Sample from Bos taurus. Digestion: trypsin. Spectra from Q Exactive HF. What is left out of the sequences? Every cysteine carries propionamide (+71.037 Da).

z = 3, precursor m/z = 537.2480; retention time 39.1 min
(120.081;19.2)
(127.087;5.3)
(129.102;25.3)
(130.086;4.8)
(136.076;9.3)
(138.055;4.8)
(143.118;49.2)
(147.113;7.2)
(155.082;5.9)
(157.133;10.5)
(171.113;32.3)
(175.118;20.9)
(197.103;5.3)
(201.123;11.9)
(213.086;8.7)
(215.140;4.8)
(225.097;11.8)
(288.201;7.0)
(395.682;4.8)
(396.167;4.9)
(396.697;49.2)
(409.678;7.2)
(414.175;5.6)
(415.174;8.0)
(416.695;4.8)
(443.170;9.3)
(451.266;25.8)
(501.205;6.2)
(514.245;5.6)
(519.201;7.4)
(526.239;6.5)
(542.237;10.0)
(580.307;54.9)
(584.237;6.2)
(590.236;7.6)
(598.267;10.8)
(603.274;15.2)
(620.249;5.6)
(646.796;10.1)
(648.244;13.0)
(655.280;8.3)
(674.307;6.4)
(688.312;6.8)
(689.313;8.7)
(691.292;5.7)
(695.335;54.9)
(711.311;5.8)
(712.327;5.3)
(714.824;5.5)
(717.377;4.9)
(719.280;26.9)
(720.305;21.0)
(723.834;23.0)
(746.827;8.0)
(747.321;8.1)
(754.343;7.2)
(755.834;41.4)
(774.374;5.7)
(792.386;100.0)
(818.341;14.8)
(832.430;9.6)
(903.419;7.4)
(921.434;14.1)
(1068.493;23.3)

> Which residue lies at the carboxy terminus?
The residue is arginine (R).

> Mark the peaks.
175.12 -> y1, 288.20 -> y2, 451.27 -> y3, 580.31 -> y4, 695.34 -> y5, 792.39 -> y6, 396.70 -> y6²⁺, 921.43 -> y7, 1068.49 -> y8, 603.27 -> y9²⁺, 646.80 -> y10²⁺, 720.31 -> y11²⁺, 755.83 -> y12²⁺, 171.11 -> b2, 542.24 -> b5, 689.31 -> b6, 818.34 -> b7, 409.68 -> b7²⁺, 774.37 -> y6-H2O, 903.42 -> y7-H2O, 526.24 -> y8-NH3²⁺, 688.31 -> y11-CH4SO²⁺, 711.31 -> y11-H2O²⁺, 723.83 -> y12-CH4SO²⁺, 746.83 -> y12-H2O²⁺, 747.32 -> y12-NH3²⁺, 143.12 -> a2, 514.25 -> a5, 197.10 -> int SH-CO, 213.09 -> int PN(+0.98), 225.10 -> int SH, 396.17 -> int HFE-H2O, 414.18 -> int HFE, 443.17 -> int AM(+15.99)SH, 501.21 -> int SHFE, 519.20 -> int M(+15.99)SHF, 120.08 -> Imm-F, 136.08 -> Imm-Y

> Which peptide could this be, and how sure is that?
VAM(+15.99)SHFEPN(+0.98)EYIR 99%

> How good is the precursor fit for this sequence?
Expected m/z 537.2487; deviation -1.3 ppm.